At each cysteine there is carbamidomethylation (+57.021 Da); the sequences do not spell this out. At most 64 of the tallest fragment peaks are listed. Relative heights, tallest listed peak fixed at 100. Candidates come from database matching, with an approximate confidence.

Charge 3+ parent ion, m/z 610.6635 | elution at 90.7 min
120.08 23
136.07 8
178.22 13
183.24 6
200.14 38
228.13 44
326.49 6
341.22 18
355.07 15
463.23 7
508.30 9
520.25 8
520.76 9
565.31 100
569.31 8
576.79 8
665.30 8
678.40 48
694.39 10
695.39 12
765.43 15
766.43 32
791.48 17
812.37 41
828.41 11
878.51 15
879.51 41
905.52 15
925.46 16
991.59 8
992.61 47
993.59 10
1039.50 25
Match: NPHASSAFLNLIGFVSR, 0.90
Mods: none
Elemental formula: C83H128N24O23
Calculated monoisotopic mass: 1828.9584 Da
Error: +5.6 ppm
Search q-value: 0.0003
Neutral mass: 1828.969 Da
Residues the ladder does not order: N1-A7, G13-R17
Peak labels:
565.31 → y5
678.40 → y6
791.48 → y7
905.52 → y8
665.30 → b7
812.37 → b8
925.46 → b9
463.23 → b9++
1039.50 → b10
520.25 → b10++
576.79 → b11++
200.14 → int(LN-CO)
228.13 → int(LN)
341.22 → int(LNL)
120.08 → imm. F
520.76 → b10++ isotope

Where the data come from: Enzymatic digestion was performed using trypsin. Peptides were fragmented with HCD and the spectra were recorded on Orbitrap Fusion Lumos.